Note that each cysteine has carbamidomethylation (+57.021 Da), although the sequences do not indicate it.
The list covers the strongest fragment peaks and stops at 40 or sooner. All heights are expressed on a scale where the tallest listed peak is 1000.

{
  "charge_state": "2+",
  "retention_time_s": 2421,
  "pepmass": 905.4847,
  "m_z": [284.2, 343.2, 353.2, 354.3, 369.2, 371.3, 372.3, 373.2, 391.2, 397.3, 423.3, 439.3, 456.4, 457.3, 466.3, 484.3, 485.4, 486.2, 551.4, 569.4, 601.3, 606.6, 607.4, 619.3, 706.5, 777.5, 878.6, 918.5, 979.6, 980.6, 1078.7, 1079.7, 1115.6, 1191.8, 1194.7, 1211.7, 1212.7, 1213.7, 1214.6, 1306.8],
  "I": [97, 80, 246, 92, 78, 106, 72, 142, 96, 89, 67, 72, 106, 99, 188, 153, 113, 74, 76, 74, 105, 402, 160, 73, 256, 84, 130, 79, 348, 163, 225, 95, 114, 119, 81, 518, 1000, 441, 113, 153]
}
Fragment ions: {"y3 +IYK": 423.3, "y6 +PSV": 706.5, "y7 +A": 777.5, "y8 +T": 878.6, "y9 +T": 979.6, "y10 +V": 1078.7, "y11 +L": 1191.8, "y12 +D": 1306.8, "b3 +EFN": 391.2, "b5 +LD": 619.3, "b3-H2O": 373.2, "b5-H2O": 601.3, "y9 isotope": 980.6, "y10 isotope": 1079.7}
Possible sequences: {"EFNLDLVTTAPSVIYK": "very strong"}
Formula: C84H132N18O26; Theoretical neutral mass: 1808.9560 Da; Error: -0.6 ppm; Share of listed intensity explained: 30%; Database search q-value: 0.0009; Neutral mass: 1808.955 Da; Stretches of unproven order: E1-N3, P11-V13, I14-K16

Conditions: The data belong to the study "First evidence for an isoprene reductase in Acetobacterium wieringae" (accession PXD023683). Digest: trypsin. Instrument: Orbitrap Fusion Lumos, HCD. MS2 resolution: low (0.5 m/z tolerance).